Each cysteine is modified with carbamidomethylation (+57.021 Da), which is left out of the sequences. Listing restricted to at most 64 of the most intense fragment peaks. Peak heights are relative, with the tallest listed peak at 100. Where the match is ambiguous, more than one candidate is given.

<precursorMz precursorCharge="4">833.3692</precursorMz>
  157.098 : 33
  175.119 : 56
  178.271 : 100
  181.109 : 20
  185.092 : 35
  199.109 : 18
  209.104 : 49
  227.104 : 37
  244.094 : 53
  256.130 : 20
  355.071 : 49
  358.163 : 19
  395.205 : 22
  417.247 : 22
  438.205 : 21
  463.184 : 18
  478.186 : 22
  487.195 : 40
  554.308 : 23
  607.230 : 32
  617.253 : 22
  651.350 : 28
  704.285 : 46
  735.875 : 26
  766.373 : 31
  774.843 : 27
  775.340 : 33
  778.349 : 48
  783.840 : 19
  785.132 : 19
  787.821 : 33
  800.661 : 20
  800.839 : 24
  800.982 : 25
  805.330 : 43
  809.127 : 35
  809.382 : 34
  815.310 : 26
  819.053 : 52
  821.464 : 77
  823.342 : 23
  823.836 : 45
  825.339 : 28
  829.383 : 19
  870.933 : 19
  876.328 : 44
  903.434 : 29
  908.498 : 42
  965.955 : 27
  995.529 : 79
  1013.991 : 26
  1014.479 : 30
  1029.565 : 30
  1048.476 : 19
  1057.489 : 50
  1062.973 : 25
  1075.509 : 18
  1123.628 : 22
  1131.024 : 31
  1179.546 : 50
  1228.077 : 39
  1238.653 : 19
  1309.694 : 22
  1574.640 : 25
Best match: none found
Precursor neutral mass: 3329.448 Da

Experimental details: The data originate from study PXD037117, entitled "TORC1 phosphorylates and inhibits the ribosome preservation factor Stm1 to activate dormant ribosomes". Organisms in this study: Saccharomyces cerevisiae and Homo sapiens. Sample conditions: extract: phosphopeptides (Fe(III)-IMAC enrichment). Acquired on Orbitrap Fusion Lumos.